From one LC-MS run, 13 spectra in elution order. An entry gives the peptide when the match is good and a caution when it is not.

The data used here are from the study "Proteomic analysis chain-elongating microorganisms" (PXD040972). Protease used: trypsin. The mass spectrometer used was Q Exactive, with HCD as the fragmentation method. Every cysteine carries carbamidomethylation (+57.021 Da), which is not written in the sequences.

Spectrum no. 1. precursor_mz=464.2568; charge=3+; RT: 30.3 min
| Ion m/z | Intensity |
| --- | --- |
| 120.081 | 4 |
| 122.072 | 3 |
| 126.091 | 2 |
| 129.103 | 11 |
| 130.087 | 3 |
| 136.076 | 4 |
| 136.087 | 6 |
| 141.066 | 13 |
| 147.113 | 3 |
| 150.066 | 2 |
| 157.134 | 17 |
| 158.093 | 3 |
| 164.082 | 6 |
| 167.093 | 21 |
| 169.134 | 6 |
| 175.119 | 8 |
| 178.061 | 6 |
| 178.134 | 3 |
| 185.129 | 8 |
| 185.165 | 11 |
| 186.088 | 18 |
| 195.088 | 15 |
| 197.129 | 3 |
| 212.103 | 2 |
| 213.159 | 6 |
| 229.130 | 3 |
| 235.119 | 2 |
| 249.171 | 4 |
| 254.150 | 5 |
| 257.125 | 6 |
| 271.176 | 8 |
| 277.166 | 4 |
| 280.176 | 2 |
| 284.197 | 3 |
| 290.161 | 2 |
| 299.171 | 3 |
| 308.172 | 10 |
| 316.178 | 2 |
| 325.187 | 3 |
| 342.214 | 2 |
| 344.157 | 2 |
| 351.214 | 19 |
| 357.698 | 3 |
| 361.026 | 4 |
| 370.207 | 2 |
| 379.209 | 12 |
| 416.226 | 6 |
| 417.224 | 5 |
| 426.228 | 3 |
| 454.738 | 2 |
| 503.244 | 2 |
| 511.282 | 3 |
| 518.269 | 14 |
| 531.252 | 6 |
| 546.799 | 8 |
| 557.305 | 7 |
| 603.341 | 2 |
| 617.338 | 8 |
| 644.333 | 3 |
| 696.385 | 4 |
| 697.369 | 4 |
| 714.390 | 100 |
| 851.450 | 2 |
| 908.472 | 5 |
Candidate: GGAIALGHPVGASGAR
How sure: 0.99
Peak identities: 157.134 int AI-CO; 158.093 a3; 167.093 int GH-CO; 169.134 int PV-CO; 175.119 y1; 185.129 int AI; 186.088 b3; 195.088 int GH; 197.129 int PV; 229.130 y2-NH3; 235.119 int HP; 254.150 int PVG; 271.176 a4; 299.171 b4; 308.172 int LGH; 325.187 int PVGA; 342.214 a5; 357.698 y8++; 370.207 b5; 379.209 int ALGH; 417.224 y9-H2O++; 426.228 y9++; 454.738 y10++; 511.282 y11++; 518.269 y6; 546.799 y12++; 603.341 y13++; 617.338 y7; 696.385 y8-H2O; 697.369 y8-NH3; 714.390 y8; 851.450 y9; 908.472 y10

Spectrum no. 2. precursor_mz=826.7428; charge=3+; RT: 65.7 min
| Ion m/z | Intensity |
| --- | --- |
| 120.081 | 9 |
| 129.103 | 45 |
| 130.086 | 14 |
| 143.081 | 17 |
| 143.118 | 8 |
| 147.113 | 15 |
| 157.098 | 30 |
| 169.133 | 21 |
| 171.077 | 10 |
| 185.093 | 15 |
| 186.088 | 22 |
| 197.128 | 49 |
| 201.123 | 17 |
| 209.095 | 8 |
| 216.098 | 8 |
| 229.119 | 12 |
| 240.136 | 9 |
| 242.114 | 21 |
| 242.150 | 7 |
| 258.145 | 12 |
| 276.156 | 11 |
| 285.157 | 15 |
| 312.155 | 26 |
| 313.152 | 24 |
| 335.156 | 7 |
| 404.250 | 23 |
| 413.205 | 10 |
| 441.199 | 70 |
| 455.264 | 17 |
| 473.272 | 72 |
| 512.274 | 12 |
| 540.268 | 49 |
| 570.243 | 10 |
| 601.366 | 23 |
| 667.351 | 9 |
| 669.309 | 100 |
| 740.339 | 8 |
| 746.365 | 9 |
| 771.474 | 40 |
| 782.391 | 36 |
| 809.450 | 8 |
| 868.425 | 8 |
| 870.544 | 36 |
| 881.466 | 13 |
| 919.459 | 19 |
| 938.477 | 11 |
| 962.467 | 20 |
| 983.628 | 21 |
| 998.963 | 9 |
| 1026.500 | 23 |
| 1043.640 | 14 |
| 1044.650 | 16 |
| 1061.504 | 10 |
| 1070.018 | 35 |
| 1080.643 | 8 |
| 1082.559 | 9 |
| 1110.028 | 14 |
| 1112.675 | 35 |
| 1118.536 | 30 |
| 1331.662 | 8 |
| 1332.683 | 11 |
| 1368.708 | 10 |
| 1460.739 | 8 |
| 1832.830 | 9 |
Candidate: AAVPSGASTGAFEAVELRDEDKEK at M+1
How sure: 0.99
Peak identities: 120.081 F immonium; 129.103 y1-H2O; 130.086 y1-NH3; 143.081 b2; 147.113 y1; 216.098 int SGA; 242.114 int PSG; 242.150 b3; 258.145 y2-H2O; 276.156 y2; 313.152 int PSGA; 404.250 y3; 868.425 y15++; 919.459 y7; 962.467 y17++; 1026.500 y19++; 1061.504 y20-NH3++; 1070.018 y20++; 1110.028 y21-NH3++; 1118.536 y21++; 1331.662 y11; 1460.739 y12

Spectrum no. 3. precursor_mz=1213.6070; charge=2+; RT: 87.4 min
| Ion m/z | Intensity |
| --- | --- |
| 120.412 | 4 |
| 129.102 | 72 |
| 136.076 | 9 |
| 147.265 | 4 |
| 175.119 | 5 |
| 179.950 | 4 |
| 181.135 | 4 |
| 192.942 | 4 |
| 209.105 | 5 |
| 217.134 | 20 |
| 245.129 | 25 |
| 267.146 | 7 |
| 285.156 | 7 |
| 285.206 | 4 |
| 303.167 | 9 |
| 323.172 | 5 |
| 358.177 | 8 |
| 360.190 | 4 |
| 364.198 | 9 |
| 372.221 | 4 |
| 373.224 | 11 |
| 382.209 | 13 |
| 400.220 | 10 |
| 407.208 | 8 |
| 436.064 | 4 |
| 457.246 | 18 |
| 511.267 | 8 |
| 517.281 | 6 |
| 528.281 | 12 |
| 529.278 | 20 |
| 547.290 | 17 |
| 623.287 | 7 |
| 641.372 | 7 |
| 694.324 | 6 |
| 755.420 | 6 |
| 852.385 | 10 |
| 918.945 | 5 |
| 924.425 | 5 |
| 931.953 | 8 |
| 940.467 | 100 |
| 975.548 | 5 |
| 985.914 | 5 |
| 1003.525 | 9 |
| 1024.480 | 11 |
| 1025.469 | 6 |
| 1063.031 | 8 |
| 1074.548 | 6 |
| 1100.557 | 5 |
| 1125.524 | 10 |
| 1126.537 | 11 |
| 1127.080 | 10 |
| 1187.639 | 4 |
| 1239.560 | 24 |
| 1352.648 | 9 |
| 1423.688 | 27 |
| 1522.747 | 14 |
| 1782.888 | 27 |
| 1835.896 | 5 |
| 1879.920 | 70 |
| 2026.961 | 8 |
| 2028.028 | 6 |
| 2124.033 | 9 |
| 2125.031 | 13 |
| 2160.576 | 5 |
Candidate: ATKPLMPYLAVNTTAGTASEMTR at M+2
How sure: 0.85
Close rivals: something unlisted - 0.15
Peak identities: 136.076 Y immonium; 175.119 y1; 407.208 y3; 623.287 y5; 694.324 y6; 852.385 y8; 1024.480 y10; 1125.524 y11; 1126.537 y11 isotope; 1239.560 y12; 1522.747 y15; 1782.888 y17; 2026.961 y19; 2124.033 y20; 2125.031 y20 isotope

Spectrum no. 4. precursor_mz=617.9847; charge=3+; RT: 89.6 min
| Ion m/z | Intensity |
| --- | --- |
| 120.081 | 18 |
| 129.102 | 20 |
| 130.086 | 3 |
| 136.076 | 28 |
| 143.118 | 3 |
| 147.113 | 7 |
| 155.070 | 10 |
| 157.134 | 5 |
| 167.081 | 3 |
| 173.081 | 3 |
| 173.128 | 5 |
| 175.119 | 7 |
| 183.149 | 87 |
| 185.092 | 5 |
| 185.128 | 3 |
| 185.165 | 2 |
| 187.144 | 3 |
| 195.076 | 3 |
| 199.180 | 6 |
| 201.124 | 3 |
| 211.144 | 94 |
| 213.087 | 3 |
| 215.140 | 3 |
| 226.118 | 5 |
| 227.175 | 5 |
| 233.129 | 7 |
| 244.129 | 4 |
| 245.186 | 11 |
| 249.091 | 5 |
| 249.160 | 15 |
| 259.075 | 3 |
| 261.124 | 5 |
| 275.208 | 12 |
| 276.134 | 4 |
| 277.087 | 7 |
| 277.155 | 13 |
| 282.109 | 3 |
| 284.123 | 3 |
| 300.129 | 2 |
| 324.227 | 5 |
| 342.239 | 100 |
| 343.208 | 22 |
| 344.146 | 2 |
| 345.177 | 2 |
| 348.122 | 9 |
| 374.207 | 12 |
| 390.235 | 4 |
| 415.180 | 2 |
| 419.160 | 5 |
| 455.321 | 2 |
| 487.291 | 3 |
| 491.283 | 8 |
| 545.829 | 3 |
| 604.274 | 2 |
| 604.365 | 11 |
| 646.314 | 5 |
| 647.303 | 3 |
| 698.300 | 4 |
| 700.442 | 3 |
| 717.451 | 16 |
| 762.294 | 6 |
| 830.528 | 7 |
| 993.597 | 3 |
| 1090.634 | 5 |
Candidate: M[Oxidation]EAALDDPYILITDKK
How sure: 0.75
Close rivals: something unlisted - 0.25
Peak identities: 129.102 y1-H2O; 130.086 y1-NH3; 136.076 Y immonium; 147.113 y1; 213.087 b2-CH4SO; 249.091 a2; 259.075 b2-H2O; 275.208 y2; 277.087 b2; 284.123 b3-CH4SO; 344.146 int LDD; 345.177 int TDK; 348.122 b3; 374.207 int PYI; 390.235 y3; 415.180 int ALDD; 419.160 b4; 487.291 int PYIL; 491.283 y4; 545.829 y9++; 604.365 y5; 698.300 b7-CH4SO; 717.451 y6; 762.294 b7; 830.528 y7; 993.597 y8

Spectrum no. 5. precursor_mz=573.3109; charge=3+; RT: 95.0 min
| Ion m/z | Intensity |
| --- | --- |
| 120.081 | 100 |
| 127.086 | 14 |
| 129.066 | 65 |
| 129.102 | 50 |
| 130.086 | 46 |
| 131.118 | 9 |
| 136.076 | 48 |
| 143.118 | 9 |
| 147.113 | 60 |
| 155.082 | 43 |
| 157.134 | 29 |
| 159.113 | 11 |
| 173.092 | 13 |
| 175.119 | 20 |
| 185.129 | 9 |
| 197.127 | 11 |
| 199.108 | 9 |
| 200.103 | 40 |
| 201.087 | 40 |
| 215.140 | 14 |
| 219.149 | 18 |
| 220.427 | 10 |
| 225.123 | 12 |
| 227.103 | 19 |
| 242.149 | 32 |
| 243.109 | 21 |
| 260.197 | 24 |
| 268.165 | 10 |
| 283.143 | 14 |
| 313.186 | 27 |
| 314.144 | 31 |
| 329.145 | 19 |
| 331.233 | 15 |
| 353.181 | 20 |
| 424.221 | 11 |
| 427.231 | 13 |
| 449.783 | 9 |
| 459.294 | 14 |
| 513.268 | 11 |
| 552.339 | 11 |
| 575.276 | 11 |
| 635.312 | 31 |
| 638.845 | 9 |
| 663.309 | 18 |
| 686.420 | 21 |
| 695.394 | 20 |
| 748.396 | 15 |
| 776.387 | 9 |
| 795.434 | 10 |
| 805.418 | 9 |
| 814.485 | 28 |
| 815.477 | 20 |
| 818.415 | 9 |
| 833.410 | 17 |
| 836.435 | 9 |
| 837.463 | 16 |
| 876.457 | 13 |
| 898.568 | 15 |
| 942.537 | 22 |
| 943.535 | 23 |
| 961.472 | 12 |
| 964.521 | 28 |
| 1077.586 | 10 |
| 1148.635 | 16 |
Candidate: unassigned

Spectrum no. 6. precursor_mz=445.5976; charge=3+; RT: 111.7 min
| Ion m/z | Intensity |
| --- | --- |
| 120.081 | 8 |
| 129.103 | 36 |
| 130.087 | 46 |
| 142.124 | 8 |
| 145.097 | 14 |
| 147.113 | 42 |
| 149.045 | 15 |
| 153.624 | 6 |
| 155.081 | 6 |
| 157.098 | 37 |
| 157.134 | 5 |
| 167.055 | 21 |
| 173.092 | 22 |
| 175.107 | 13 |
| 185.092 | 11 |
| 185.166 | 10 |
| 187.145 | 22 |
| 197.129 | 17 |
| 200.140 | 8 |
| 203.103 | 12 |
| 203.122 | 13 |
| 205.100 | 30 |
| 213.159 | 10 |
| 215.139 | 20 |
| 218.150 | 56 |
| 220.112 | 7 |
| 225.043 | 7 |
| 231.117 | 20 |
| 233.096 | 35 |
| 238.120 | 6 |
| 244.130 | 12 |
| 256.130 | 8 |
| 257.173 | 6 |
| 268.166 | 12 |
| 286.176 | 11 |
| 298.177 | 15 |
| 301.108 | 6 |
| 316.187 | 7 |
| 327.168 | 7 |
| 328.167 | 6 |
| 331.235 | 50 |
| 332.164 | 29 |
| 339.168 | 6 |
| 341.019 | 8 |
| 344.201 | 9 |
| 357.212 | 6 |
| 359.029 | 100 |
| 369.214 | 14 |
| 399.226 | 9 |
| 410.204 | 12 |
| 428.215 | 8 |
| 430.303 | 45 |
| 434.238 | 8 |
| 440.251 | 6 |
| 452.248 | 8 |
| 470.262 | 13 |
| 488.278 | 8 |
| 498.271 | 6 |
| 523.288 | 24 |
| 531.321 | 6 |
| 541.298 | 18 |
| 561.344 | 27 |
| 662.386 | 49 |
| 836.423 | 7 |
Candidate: TTLTAAITMVLAK at M+1
How sure: 0.99
Peak identities: 129.103 y1-H2O; 130.087 y1-NH3; 147.113 y1; 175.107 a2; 185.092 b2-H2O; 200.140 y2-H2O; 203.103 b2; 218.150 y2; 244.130 int TAA; 268.166 int LTA-H2O; 286.176 int LTA; 298.177 b3-H2O; 316.187 b3; 331.235 y3; 332.164 int TMV; 344.201 int MVL; 357.212 int LTAA; 399.226 b4-H2O; 430.303 y4; 470.262 b5-H2O; 541.298 b6-H2O; 561.344 y5; 662.386 y6

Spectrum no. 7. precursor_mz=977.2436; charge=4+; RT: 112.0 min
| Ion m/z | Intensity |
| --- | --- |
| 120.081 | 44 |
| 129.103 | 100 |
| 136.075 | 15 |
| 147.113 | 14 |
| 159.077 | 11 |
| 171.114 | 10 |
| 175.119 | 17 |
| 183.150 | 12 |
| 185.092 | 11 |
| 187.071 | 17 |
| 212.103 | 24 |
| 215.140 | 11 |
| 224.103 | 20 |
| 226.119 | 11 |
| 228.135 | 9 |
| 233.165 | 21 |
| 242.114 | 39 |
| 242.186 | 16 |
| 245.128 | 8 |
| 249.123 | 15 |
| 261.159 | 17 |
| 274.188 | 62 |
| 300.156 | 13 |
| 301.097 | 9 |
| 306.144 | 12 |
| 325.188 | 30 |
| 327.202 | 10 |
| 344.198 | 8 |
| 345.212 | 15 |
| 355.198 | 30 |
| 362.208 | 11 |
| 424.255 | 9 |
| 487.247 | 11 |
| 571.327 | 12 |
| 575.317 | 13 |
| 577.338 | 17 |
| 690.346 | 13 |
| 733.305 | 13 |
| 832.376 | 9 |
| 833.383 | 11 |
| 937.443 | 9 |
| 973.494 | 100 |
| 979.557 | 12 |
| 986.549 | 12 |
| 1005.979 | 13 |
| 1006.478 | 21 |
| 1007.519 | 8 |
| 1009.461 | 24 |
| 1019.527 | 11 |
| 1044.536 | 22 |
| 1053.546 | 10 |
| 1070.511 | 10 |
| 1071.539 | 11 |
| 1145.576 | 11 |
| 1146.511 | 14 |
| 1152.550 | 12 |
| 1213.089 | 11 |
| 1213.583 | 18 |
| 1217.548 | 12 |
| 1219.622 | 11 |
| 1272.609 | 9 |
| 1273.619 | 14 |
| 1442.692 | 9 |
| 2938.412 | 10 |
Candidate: DALKPNLVQTLEGTPAFVHGGPFANIAHGCNSIMATR at M+1
How sure: 0.85
Close rivals: something unlisted - 0.15
Peak identities: 120.081 F immonium; 159.077 a2; 175.119 y1; 187.071 b2; 300.156 b3; 937.443 y18++; 979.557 b9; 1005.979 y19++; 1006.478 y19++ isotope; 1009.461 y9; 1146.511 y10; 1213.089 y23++; 1213.583 y23++ isotope; 1217.548 y11

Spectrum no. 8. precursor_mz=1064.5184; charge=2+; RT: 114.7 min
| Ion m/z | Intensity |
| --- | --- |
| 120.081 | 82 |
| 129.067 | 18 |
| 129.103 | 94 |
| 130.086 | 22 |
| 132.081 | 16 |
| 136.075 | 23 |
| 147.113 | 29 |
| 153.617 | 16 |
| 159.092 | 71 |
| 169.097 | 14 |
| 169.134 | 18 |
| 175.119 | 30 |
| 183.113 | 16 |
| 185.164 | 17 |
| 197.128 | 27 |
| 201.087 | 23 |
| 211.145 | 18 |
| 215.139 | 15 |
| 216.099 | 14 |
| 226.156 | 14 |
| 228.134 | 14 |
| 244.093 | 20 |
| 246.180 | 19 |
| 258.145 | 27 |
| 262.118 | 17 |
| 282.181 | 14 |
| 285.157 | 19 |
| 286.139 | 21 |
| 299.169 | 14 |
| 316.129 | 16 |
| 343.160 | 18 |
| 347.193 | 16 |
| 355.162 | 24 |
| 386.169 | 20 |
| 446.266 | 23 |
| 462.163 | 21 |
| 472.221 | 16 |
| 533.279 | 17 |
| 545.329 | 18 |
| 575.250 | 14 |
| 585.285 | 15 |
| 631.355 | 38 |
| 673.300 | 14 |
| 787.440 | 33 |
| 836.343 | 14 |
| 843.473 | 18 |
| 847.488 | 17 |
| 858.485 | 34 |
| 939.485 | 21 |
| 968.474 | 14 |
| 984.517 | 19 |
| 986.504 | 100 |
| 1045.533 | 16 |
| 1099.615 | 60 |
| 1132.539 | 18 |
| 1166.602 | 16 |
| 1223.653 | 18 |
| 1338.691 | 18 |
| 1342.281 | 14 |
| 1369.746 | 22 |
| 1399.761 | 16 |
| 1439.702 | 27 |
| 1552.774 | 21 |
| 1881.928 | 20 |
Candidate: GASDMILTDDN[Deamidated]FSTIVEAVK at M+1
How sure: 0.75
Close rivals: something unlisted - 0.25
Peak identities: 120.081 F immonium; 129.067 b2; 129.103 y1-H2O; 130.086 y1-NH3; 147.113 y1; 216.099 b3; 246.180 y2; 446.266 y4; 462.163 b5; 545.329 y5; 575.250 b6; 1439.702 y13; 1552.774 y14

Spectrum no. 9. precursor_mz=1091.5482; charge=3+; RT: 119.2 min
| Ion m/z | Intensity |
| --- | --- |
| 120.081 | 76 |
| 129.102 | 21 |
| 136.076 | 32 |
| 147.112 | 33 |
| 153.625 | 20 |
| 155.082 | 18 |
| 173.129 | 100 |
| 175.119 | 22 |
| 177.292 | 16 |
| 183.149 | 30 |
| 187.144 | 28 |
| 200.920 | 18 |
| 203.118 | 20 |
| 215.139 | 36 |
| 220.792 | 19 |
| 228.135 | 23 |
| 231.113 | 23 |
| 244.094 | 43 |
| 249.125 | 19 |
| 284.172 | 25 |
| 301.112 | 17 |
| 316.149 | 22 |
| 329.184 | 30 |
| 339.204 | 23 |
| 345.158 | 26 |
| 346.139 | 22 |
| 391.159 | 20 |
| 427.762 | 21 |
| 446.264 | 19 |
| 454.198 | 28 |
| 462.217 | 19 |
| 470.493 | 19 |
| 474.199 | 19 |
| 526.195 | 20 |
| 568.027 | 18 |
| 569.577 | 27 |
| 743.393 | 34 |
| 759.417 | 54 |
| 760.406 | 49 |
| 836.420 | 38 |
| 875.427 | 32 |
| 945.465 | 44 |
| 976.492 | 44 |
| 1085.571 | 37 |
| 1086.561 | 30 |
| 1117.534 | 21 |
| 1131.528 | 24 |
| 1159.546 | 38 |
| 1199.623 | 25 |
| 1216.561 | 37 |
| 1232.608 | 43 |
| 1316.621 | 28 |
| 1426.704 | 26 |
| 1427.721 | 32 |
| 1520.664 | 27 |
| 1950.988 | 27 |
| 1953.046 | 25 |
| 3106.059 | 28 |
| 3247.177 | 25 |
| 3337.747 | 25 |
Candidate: SIDSSICAIMIEPIQGEGGIN[Deamidated]PLSEEFVHK at M+1
How sure: 0.30
Close rivals: SIDSSICAIMIEPIQGEGGINPLSEEFVHK at M+2 - 0.25; something unlisted - 0.45
The extra dalton could be deamidation or an isotope peak.
Peak identities (first sequence): 120.081 F immonium; 129.102 y1-H2O; 147.112 y1; 173.129 a2; 228.135 int GGI; 244.094 int GEG; 284.172 y2; 301.112 int GEGG; 316.149 b3; 339.204 int PIQ; 345.158 int ICA; 875.427 y7; 976.492 y18++; 1085.571 y9; 1426.704 y26-NH3++; 1427.721 y13

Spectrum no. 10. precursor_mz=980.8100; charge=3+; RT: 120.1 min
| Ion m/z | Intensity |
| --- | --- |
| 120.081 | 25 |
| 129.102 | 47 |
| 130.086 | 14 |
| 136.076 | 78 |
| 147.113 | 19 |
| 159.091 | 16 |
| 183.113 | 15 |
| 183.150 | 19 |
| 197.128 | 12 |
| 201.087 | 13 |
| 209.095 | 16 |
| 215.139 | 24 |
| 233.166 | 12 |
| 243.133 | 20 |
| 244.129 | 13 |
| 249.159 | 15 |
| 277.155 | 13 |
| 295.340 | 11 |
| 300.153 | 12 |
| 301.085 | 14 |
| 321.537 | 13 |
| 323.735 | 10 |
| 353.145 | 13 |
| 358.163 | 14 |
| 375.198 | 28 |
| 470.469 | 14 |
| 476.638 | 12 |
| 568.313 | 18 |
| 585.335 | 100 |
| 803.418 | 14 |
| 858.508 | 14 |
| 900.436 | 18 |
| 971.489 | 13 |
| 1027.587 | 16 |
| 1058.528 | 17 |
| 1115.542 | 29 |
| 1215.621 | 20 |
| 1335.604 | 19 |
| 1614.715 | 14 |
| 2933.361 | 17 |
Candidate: VKDYDLDEEVEYLIVGSAEADPINNK at M+2
How sure: 0.90
Peak identities: 129.102 y1-H2O; 130.086 y1-NH3; 136.076 Y immonium; 147.113 y1; 201.087 int AE; 244.129 y2-NH3; 249.159 int YL-CO; 277.155 int YL; 358.163 int LDE; 375.198 y3; 568.313 y5-NH3; 585.335 y5; 900.436 y8; 971.489 y9; 1058.528 y10; 1115.542 y11; 1335.604 b11

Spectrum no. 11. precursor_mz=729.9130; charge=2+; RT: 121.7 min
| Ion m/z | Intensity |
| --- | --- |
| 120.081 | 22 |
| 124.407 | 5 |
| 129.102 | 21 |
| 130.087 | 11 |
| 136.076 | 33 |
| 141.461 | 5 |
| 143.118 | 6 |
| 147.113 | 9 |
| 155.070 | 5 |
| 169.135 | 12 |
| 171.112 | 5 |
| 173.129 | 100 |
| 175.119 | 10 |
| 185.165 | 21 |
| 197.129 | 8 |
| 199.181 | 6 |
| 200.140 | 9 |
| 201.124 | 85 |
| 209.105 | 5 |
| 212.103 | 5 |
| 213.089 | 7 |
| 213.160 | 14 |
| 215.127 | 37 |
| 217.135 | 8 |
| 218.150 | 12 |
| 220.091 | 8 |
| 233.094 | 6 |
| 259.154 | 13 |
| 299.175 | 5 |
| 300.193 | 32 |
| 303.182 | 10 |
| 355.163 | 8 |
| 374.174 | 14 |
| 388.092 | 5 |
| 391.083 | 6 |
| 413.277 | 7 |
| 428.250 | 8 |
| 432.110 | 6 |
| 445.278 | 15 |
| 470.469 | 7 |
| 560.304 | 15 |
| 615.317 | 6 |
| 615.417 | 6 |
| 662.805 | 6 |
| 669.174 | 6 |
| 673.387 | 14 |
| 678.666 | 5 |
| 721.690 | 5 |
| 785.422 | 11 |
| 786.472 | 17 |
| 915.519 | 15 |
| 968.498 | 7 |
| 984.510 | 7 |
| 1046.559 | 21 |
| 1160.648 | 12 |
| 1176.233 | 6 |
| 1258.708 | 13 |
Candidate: TVVLMELIN[Deamidated]NIAK
How sure: 0.98
Peak identities: 129.102 y1-H2O; 130.087 y1-NH3; 147.113 y1; 173.129 a2; 185.165 int VL-CO; 200.140 y2-H2O; 201.124 b2; 213.160 int VL; 218.150 y2; 300.193 b3; 374.174 int LME; 413.277 b4; 428.250 y4-NH3; 445.278 y4; 560.304 y5; 673.387 y6; 786.472 y7; 915.519 y8; 1046.559 y9; 1258.708 y11

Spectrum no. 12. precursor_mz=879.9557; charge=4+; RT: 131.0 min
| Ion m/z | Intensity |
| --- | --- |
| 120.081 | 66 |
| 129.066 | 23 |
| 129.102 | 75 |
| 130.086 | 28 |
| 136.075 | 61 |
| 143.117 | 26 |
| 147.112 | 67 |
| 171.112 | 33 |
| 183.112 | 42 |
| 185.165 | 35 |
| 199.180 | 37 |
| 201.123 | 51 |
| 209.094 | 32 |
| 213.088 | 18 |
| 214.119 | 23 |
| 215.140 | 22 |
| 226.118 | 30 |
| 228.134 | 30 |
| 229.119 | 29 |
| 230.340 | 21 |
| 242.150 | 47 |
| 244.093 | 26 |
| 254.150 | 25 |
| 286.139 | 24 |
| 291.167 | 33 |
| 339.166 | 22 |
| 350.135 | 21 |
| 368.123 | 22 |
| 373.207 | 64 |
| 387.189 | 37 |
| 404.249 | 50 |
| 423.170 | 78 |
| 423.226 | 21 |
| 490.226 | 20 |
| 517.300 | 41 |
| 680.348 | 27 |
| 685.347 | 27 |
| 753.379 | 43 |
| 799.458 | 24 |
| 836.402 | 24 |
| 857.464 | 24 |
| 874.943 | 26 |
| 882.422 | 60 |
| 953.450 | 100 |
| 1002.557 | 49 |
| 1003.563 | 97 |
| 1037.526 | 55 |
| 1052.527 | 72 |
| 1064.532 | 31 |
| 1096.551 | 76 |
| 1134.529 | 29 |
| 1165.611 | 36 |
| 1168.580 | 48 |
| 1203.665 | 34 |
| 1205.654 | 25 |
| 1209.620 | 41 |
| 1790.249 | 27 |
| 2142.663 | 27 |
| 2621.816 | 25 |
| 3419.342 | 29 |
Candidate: IQVEHTVTEMVTGIDLVQDQILVAEGYELGSK at M+2
How sure: 0.85
Close rivals: something unlisted - 0.15
Peak identities: 129.102 y1-H2O; 130.086 y1-NH3; 136.075 Y immonium; 147.112 y1; 242.150 b2; 286.139 int GID; 291.167 y3; 350.135 int EGY; 387.189 int TGID; 404.249 y4; 753.379 y7; 882.422 y8; 953.450 y9; 1037.526 b9; 1052.527 y10; 1165.611 y11; 1168.580 b10

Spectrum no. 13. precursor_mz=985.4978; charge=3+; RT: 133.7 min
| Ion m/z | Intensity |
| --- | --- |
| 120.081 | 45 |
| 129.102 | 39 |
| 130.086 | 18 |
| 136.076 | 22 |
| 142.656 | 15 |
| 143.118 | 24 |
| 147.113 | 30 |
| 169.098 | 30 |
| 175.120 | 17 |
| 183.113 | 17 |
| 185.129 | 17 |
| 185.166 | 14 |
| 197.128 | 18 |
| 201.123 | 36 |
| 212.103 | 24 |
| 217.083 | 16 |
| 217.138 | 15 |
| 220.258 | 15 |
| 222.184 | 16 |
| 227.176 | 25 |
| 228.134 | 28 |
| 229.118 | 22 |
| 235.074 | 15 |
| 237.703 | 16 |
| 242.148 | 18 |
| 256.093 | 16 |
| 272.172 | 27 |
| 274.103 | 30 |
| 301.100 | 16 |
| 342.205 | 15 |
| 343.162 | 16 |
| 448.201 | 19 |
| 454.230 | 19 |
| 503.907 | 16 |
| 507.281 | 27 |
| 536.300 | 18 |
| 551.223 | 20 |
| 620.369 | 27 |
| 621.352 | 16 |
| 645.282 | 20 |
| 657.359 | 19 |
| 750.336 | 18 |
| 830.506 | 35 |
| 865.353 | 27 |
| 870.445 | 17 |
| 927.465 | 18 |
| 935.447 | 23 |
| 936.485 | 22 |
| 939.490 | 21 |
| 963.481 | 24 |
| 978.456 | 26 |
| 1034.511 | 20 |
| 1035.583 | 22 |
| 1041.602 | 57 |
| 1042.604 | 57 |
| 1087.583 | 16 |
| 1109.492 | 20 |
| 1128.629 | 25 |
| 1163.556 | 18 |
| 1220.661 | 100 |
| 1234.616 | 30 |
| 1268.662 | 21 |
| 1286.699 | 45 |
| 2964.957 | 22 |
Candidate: GSEFELEVDTVIM[Oxidation]SLGTSPNPLIASTTK at M+2
How sure: 0.90
Peak identities: 120.081 F immonium; 129.102 y1-H2O; 130.086 y1-NH3; 147.113 y1; 256.093 b3-H2O; 274.103 b3; 342.205 int LEV; 343.162 int GTSP; 507.281 y5; 620.369 y6; 645.282 b6-H2O; 830.506 y8; 1041.602 y10; 1042.604 y10 isotope; 1128.629 y11; 1286.699 y13